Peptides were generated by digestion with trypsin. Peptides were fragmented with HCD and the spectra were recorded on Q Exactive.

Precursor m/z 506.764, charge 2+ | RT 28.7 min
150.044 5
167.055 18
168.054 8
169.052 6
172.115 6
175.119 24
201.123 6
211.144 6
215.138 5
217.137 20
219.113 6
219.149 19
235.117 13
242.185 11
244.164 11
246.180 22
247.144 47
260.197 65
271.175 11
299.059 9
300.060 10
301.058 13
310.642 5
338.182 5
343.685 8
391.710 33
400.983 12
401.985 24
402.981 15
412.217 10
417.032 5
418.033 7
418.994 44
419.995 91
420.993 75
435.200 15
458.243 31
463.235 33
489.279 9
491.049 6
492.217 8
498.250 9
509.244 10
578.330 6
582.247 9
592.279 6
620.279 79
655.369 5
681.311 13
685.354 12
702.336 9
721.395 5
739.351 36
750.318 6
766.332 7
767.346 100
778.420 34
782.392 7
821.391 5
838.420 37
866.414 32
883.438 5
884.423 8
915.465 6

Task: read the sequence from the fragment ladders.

Precursor m/z 506.764, charge 2+, neutral mass 1011.513 Da.

The b ions, taken from the N-terminus, build up from a proton (1.007):
b? 435.200: +434.193 = unidentified residues
b? 492.217: +57.017 = G
b? 620.279: +128.062 = Q
b? 767.346: +147.067 = F
b? 866.414: +99.068 = V
Difference between MH+ less water and the last b ion: 128.10 = K

What the steps support is (434.193 Da)GQFVK; they leave the rest open.

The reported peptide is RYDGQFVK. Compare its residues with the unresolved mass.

- RYD: calculated 434.191, observed 434.193
The peptide's calculated mass is 1011.514 Da.

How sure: 0.99
Identified fragments:
y2	246.180
y5	578.330
b3	435.200
b4	492.217
b5	620.279
b5^2+	310.642
b6	767.346
b7	866.414
b6-NH3	750.318
a5	592.279
a6	739.351
a7	838.420
precursor-NH3^2+	498.250